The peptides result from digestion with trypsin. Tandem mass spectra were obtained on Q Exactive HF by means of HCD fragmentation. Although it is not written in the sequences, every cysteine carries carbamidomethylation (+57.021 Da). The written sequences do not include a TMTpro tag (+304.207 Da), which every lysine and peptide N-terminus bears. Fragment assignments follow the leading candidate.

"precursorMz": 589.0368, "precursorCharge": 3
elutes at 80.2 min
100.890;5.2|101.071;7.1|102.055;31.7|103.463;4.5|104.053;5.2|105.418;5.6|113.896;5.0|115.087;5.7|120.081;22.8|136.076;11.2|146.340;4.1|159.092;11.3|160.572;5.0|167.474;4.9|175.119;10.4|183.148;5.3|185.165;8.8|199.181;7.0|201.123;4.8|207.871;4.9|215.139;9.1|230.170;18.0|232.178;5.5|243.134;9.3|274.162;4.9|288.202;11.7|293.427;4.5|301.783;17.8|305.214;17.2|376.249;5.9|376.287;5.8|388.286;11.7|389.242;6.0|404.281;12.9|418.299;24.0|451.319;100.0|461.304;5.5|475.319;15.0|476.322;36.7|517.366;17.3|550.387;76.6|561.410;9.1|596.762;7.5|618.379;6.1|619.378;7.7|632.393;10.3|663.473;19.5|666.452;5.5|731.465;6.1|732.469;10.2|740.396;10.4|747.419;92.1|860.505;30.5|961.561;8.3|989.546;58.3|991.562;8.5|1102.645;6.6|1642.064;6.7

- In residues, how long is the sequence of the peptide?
  10 residues long.

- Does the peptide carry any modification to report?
  No, none to report.

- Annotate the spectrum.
  102.055: Imm-E
215.139: LE-CO internal
243.134: LE internal
305.214: cleaved tag
418.299: b1
451.319: y1
517.366: b2
550.387: y2
632.393: b3
663.473: y3
747.419: b4
860.505: b5
989.546: b6

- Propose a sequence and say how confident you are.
  LVDDLEILVK (confidence 99%)

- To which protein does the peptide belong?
  Uncharacterized TPR repeat-containing protein At2g32450 (At2g32450, Q8S8L9), residues 145 to 154; it is shared, with other genes numbering 5.

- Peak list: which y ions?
  y1, y2 and y3.

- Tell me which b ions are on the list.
  b1, b2, b3, b4, b5 and b6.